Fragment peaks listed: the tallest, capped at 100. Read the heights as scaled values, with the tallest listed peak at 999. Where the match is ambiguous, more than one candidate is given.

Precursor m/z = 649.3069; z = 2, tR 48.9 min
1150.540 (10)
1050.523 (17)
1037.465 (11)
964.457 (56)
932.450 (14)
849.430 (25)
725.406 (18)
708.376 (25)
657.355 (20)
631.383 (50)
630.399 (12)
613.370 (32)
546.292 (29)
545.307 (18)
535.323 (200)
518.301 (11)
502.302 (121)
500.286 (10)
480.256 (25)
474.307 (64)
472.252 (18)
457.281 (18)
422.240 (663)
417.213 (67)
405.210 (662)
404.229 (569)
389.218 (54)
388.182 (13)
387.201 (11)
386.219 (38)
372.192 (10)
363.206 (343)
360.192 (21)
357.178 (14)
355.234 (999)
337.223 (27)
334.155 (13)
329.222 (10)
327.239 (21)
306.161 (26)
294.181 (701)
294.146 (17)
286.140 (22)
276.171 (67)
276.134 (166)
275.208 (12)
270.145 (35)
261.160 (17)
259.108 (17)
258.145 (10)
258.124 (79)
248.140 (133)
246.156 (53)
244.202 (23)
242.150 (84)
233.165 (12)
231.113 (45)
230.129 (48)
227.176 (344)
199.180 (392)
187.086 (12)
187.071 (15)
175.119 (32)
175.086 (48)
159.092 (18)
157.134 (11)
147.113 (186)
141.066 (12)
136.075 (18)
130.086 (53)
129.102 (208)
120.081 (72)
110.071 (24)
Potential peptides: {"FWDSGLSDDKK": 0.90}
Modifications: none | Molecular formula: C58H84N14O20 | Precursor error: +0.5 ppm | Explained intensity: 9% | Bonds covered: 5 of 10 | Protein match: Isoleucine--tRNA ligase (ileS, A0A857DG91) | Organism: Dehalobacter restrictus | Precursor neutral mass: 1296.599 Da | Order not fixed by the main ion series: S4-D9
Marked peaks:
imm(F) 120.081
y1-18 129.102
y1-17 130.086
y1 147.113
imm(W) 159.092
y2 275.208
a2 306.161
b2 334.155
y8 849.430
y9 964.457
y10 1150.540

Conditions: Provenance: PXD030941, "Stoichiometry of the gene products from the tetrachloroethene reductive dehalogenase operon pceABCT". Sample origin: Dehalobacter restrictus. The digestion used trypsin. Setup: Orbitrap Exploris 480, HCD.